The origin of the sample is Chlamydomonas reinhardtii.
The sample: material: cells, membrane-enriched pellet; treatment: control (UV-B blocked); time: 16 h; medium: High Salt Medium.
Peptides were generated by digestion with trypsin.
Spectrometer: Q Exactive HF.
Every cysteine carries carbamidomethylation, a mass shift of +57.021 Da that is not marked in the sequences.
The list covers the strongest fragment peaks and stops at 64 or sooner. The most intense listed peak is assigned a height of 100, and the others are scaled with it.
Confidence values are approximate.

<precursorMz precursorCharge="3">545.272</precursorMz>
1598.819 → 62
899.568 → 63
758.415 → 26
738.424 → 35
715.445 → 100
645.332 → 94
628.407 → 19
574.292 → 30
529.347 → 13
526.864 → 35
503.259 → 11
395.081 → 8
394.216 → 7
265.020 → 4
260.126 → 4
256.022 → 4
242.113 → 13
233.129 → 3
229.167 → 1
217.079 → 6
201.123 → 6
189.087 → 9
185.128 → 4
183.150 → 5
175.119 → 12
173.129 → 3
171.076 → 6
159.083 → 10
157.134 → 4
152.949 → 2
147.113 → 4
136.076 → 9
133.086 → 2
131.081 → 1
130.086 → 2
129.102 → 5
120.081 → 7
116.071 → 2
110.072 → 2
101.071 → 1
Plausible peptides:
- SELSSTAEALAAEQAR - 0.90
Elemental formula: C66H112N20O28 | Theoretical neutral mass: 1632.7955 Da | Explained intensity: 33% | Bonds covered: 6 of 15 | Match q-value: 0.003 | From protein: Uncharacterized protein (CHLRE_06g259100v5, A0A2K3DMK6) | Residues whose order the peaks leave open: S1-E2, L3-A9, E13-A15
Peak identities: 645.332 [y6]; 574.292 [y5]; 758.415 [y7]; 242.113 [internal-STA-H2O]; 175.119 [y1]; 503.259 [y4]; 189.087 [a2]; 217.079 [b2]; 260.126 [internal-STA]; 101.071 [immonium Q]